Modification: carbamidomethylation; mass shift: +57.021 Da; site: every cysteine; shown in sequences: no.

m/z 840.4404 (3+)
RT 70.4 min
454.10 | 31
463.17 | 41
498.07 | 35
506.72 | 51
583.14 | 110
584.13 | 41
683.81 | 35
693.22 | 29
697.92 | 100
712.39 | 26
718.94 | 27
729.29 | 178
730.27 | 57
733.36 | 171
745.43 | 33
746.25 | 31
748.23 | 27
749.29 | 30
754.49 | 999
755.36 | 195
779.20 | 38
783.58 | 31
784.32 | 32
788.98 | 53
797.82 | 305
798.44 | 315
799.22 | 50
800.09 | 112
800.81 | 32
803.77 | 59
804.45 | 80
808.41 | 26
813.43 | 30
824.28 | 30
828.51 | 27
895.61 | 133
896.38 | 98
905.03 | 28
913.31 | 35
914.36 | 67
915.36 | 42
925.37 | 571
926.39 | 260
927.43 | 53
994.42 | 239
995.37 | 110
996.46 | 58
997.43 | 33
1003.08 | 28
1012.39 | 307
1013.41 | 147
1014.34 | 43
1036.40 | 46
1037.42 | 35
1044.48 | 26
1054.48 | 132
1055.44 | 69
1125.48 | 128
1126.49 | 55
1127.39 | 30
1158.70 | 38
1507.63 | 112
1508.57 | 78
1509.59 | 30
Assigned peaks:
- y(7), 729.29
- y(8), 828.51
- y(9), 925.37
- y(9)^2+, 463.17
- y(10), 1054.48
- y(11), 1125.48
- y(15), 1507.63
- y(15)^2+, 754.49
- y(16)^2+, 803.77
- y(18)^2+, 905.03
- y(20)^2+, 1003.08
- b(8), 913.31
- b(9), 1012.39
- b(9)^2+, 506.72
- b(13)^2+, 697.92
- b(14)^2+, 733.36
- b(15)^2+, 797.82
- b(20)^2+, 1044.48
- b(22)^2+, 1158.70
- b(4)-NH3, 498.07
- b(6)-H2O, 693.22
- b(7)-H2O, 824.28
- b(17)^2+ or y(18)-H2O^2+, 895.61
- y(7) M+1, 730.27
- y(9) M+1, 926.39
- b(9) M+1, 1013.41
- y(10) M+1, 1055.44
- y(11) M+1, 1126.49
- y(15) M+1, 1508.57
Peptide candidates: {"EQKEPVMAVPGDLAEPVPSLDLGK": "99%"}
Mods: none | Elemental formula: C111H183N27O37S | Monoisotopic mass: 2518.2989 Da | Mass error: +0.2 ppm | Bonds covered: 11 of 23 | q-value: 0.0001 | Neutral mass: 2518.299 Da | Stretches of unproven order: E1-E4, P5-V6, M7-A8, P10-L13, P18-L20, D21-L22, G23-K24

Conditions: The digestion used trypsin. Fragmentation was done with CID. MS2 resolution: low (0.5 m/z tolerance).